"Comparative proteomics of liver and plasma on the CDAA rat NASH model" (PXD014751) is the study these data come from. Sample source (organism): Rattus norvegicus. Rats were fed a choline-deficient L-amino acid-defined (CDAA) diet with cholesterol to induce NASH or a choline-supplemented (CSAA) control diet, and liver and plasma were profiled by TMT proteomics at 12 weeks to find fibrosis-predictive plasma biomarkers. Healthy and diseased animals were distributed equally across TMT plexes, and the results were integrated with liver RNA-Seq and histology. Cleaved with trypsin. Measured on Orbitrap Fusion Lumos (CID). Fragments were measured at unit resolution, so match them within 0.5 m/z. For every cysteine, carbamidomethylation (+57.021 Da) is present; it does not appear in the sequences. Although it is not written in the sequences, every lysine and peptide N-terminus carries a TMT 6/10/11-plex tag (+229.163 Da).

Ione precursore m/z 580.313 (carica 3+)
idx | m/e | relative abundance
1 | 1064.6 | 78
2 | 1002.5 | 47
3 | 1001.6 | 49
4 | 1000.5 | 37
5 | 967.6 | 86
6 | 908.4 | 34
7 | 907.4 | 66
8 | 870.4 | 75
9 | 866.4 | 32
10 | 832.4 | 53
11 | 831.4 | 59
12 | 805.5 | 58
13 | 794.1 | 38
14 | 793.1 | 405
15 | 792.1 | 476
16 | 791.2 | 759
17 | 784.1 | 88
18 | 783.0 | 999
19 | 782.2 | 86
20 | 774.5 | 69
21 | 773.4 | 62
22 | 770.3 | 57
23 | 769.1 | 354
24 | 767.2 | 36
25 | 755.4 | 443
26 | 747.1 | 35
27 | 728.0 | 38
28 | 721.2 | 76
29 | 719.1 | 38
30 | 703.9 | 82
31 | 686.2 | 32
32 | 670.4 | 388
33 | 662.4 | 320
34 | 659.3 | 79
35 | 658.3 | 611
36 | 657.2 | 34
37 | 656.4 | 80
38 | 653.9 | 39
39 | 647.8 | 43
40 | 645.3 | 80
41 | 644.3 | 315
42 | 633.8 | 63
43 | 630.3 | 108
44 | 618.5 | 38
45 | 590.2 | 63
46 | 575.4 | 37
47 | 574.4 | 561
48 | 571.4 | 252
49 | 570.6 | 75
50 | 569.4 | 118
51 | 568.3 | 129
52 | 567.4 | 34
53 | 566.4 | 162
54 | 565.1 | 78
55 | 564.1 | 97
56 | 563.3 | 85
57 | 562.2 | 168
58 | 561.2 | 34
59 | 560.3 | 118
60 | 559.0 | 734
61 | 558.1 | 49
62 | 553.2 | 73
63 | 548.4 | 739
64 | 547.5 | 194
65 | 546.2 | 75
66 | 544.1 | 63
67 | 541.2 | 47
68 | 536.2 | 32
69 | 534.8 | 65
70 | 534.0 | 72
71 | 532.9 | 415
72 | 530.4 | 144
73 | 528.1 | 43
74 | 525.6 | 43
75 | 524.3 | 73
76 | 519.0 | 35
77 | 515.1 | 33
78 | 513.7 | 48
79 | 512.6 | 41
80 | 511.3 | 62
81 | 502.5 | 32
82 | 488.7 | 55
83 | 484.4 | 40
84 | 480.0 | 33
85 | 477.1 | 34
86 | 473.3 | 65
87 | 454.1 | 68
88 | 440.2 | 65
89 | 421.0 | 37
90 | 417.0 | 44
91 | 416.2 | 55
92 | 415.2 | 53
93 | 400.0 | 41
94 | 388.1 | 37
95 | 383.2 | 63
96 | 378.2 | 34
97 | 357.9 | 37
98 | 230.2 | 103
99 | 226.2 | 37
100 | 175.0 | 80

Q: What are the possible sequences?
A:
* WGGQPPSRPFPQR - secure

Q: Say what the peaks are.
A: {"y1": 175.0, "b1": 416.2, "b2": 473.3, "b3": 530.4, "y4": 547.5, "b8²⁺": 548.4, "parent-H2O³⁺": 574.4, "a4": 630.3, "y5": 644.3, "y5+i": 645.3, "b4": 658.3, "b4+i": 659.3, "y12²⁺": 662.4, "b10²⁺": 670.4, "b5": 755.4, "b12²⁺": 783.0, "y8-NH3": 967.6}

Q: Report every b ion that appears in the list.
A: b1, b2, b3, b4, b5, b8, b10 and b12.

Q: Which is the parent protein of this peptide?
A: Asialoglycoprotein receptor 2 (Asgr2, P08290), residues 40 to 52.